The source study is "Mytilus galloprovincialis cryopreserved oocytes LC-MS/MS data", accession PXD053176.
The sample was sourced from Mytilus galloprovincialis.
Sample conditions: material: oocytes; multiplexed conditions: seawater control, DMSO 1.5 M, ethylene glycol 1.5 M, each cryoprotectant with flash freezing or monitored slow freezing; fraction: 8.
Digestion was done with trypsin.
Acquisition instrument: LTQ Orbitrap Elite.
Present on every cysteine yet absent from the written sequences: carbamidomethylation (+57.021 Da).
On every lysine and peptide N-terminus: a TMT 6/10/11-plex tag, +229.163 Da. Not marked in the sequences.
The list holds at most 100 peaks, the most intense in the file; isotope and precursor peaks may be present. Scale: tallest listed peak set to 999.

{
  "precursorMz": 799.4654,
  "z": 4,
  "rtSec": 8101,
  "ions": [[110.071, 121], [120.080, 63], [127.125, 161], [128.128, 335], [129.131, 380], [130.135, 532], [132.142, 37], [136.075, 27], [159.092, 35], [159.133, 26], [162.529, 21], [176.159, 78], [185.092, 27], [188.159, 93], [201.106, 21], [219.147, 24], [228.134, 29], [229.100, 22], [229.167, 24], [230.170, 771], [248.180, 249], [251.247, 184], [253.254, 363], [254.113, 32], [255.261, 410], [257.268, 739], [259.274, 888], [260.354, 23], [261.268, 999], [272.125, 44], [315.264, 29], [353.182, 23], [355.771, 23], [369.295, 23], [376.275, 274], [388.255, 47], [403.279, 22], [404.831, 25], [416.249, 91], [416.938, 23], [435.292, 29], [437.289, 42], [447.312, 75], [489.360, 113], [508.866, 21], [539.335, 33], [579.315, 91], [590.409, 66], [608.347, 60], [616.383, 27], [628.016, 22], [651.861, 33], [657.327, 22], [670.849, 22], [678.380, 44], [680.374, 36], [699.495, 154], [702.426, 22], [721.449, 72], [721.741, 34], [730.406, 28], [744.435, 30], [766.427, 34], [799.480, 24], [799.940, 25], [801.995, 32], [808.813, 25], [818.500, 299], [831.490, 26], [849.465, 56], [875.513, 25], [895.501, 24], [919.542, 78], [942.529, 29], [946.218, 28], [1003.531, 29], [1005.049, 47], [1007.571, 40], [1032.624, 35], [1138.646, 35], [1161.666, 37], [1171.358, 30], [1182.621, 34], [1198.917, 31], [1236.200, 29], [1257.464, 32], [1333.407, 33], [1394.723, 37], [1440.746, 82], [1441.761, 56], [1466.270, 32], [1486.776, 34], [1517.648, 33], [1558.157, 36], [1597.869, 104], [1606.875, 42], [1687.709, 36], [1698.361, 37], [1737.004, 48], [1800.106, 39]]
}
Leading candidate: WKQAQDSGVFKAEITPMTLK - 0.99
PTMs: only the fixed ones
Formula: C135[13C]16H244N30[15N]4O38S
Monoisotopic mass: 3193.8345 Da
Mass error: -0.6 ppm
Matched intensity: 35%
Cleavages seen: 12 of 19
Measured neutral mass: 3193.832 Da
Stretches of unproven order: K2-D6, V9-A12
Peak identities: {"120.08": "imm. F", "127.13": "reporter", "128.13": "reporter", "129.13": "reporter", "130.14": "reporter", "159.09": "imm. W", "230.17": "whole tag", "376.28": "y1", "388.26": "a1", "416.25": "b1", "489.36": "y2", "590.41": "y3", "608.35": "b6^2", "651.86": "b7^2", "680.37": "b8^2", "721.45": "y4", "721.74": "b13^3", "818.50": "y5", "919.54": "y6", "1032.62": "y7", "1138.65": "b14^2", "1161.67": "y8"}